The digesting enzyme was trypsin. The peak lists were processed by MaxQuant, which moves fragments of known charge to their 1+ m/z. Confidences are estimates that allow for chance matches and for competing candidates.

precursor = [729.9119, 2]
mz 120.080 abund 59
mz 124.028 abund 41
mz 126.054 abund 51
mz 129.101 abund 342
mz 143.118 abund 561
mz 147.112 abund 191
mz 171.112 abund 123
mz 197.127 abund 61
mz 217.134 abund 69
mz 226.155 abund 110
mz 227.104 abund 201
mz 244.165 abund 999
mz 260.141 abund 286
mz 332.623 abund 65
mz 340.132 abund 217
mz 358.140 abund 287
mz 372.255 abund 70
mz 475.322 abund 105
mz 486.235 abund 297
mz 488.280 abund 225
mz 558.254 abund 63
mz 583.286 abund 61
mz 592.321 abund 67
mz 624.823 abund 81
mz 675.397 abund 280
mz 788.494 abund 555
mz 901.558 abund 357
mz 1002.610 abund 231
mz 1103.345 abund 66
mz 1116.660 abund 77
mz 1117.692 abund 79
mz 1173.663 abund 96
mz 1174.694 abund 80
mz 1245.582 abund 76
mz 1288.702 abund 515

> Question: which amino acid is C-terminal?
Lysine, i.e. K.

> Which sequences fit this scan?
GIDGNTILAESLKK
Reliability: 0.99
Could also be: none found

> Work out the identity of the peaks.
147.112: y1+, 475.322: y4+, 675.397: y6+, 788.494: y7+, 901.558: y8+, 1002.610: y9+, 1116.660: y10+, 1173.663: y11+, 1288.702: y12+, 171.112: b2+, 558.254: b6+, 129.101: y1-H2O+, 143.118: a2+

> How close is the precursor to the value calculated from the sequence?
Error in ppm: +0.2 (calculated m/z 729.9118).